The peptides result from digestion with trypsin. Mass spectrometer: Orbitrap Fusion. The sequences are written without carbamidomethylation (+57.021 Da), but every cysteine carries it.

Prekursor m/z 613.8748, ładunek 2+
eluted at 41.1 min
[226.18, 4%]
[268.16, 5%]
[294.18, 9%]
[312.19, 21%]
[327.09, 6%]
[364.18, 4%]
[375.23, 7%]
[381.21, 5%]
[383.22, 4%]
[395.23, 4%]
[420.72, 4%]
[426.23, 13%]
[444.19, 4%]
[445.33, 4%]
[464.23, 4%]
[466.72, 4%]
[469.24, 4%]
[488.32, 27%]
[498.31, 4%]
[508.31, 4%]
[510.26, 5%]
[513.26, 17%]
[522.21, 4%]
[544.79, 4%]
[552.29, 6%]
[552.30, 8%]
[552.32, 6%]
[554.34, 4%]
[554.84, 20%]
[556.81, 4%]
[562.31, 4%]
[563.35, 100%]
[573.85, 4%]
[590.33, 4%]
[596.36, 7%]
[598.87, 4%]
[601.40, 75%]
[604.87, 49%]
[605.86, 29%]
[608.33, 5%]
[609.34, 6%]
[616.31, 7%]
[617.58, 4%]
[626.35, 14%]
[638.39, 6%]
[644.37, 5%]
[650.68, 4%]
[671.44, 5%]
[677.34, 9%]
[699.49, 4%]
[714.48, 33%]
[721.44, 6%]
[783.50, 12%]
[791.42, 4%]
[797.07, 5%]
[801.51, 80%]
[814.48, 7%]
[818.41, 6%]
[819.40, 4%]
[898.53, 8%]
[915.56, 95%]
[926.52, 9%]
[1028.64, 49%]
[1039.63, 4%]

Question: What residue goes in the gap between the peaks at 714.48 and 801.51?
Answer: The step is 87.03; serine (S) has residue mass 87.03 and matches it.

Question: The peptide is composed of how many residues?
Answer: A total of 11 residues.

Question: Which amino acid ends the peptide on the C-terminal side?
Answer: R (arginine).

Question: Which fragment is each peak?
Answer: y(3) at 375.23 | y(4) at 488.32 | y(5) at 601.40 | y(6) at 714.48 | y(7) at 801.51 | y(8) at 915.56 | y(9) at 1028.64 | y(10)²⁺ at 563.35 | b(3) at 312.19 | b(4) at 426.23 | b(5) at 513.26 | b(6) at 626.35 | y(7)-H2O at 783.50 | y(8)-NH3 at 898.53 | y(10)-H2O²⁺ at 554.34 | y(10)-NH3²⁺ at 554.84 | b(3)-H2O at 294.18 | b(6)-H2O at 608.33 | prec-H2O²⁺ at 604.87

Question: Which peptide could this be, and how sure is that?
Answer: TPLNSILLLSR - 0.99

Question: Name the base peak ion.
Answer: Peak m/z 563.35 -> y(10)²⁺: the last 10 residues (PLNSILLLSR), charge 2+.

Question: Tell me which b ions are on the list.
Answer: b3, b4, b5 and b6.

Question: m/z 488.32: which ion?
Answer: Peak m/z 488.32 -> y(4): the last 4 residues (LLSR), charge 1+.